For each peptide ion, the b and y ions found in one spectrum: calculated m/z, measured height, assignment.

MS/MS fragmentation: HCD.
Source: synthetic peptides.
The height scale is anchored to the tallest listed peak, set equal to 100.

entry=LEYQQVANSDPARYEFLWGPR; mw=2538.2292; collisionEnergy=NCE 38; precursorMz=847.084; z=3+
m/z,Rel. Int.,Ion
175.1190,4,y1+
243.1339,17,b2+
272.1717,2,y2+
329.1932,5,y3+
406.1973,2,b3+
515.2725,4,y4+
534.2559,1,b4+
612.3196,1,y9++
628.3566,2,y5+
647.8382,1,y10++
662.3144,1,b5+
696.3646,100,y11++
775.4250,5,y6+
797.3940,2,y13++
854.4155,4,y14++
889.9341,15,y15++
904.4676,3,y7+
939.4683,10,y16++
1003.4976,8,y17++
1067.5269,9,y18++
1067.5309,9,y8+
1149.0586,3,y19++
1213.5798,1,y20++
1391.7219,1,y11+
//

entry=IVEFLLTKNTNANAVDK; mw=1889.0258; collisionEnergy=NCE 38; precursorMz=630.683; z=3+
m/z,Rel. Int.,Ion
147.1128,100,y1+
213.1598,81,b2+
262.1397,55,y2+
342.2024,20,b3+
361.2082,17,y3+
432.2453,26,y4+
546.2882,12,y5+
588.3044,17,y11++
617.3253,19,y6+
644.8464,16,y12++
731.3682,25,y7+
832.4159,28,y8+
839.4440,25,y15++
946.4589,38,y9+
1074.5538,19,y10+
1175.6014,20,y11+
1288.6855,16,y12+
//

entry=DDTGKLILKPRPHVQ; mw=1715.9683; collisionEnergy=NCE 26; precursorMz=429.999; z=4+
m/z,Rel. Int.,Ion
147.0764,25,y1+
231.0612,19,b2+
246.1448,7,y2+
325.5347,1,y8+++
332.1089,2,b3+
363.2293,2,y9+++
367.2088,7,y6++
400.9240,5,y10+++
431.2563,8,y7++
443.6223,4,y11+++
462.6295,25,y12+++
487.7983,25,y8++
491.2842,21,b13+++
496.3121,100,y13+++
517.2253,4,b5+
524.3070,16,b14+++
534.6544,27,y14+++
544.3404,12,y9++
600.8824,16,y10++
630.3093,9,b6+
664.9299,2,y11++
693.4406,3,y12++
733.4104,16,y6+
736.4226,10,b13++
743.3934,2,b7+
856.4775,1,b8+
861.5054,1,y7+
//

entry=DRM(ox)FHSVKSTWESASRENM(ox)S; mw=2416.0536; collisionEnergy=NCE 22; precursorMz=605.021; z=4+
m/z,Rel. Int.,Ion
106.0499,31,y1+
235.1042,5,b5+++
253.0853,9,y2+
352.1527,9,b5++
449.1902,11,y8++
464.5557,5,b11+++
507.5699,32,b12+++
536.5806,22,b13+++
543.2509,5,y14+++
552.7664,13,b9++
560.2596,20,b14+++
572.2615,7,y15+++
589.2703,100,b15+++
641.3040,8,b16+++
684.3182,7,b17+++
696.3299,11,b11++
722.3325,37,b18+++
739.3040,16,y6+
760.8512,17,b12++
771.3443,26,b19+++
810.3411,10,y7+
897.3730,19,y8+
//